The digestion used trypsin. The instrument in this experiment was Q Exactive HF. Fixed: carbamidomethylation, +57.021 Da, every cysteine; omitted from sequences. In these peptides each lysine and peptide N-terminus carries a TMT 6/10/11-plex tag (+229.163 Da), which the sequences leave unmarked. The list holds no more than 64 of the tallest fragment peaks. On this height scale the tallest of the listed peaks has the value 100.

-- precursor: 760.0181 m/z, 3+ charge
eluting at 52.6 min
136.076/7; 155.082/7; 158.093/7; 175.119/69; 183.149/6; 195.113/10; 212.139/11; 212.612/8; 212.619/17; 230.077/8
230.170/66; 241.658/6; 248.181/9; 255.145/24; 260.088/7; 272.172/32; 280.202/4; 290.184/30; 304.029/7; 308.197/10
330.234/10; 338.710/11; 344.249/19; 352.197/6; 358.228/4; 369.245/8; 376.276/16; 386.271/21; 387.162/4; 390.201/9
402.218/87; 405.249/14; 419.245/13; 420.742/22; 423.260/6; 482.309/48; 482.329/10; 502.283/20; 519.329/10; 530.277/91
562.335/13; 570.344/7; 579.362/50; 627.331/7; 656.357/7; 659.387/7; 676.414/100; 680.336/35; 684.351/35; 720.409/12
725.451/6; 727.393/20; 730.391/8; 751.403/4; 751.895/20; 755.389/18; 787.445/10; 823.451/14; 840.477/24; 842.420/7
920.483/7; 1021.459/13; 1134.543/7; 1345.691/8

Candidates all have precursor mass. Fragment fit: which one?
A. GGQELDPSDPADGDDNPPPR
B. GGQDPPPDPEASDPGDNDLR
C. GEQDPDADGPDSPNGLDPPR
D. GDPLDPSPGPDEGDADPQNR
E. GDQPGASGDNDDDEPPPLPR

Best fit: E

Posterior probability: 99%
Assignments:
175.119  y1
272.172  y2
482.309  y4
241.658  y4(2+)
579.362  y5
290.184  y5(2+)
676.414  y6
338.710  y6(2+)
920.483  y8
402.218  b2
530.277  b3
627.331  b4
684.351  b5
755.389  b6
842.420  b7
158.093  y1-NH3
255.145  y2-NH3
562.335  y5-NH3
659.387  y6-NH3
787.445  y7-H2O
502.283  a3
656.357  a5
727.393  a6
155.082  internal-PG
195.113  internal-PP
230.077  internal-DN
260.088  internal-SGD
308.197  internal-PPL
405.249  internal-PPPL
230.170  tag ion
Looks chimeric with: RLPEDLYNDR, 2+, precursor 760.41. Ions: y5 680.336, b4 725.451, b5 840.477, y8 1021.459, y9 1134.543, b9 1345.691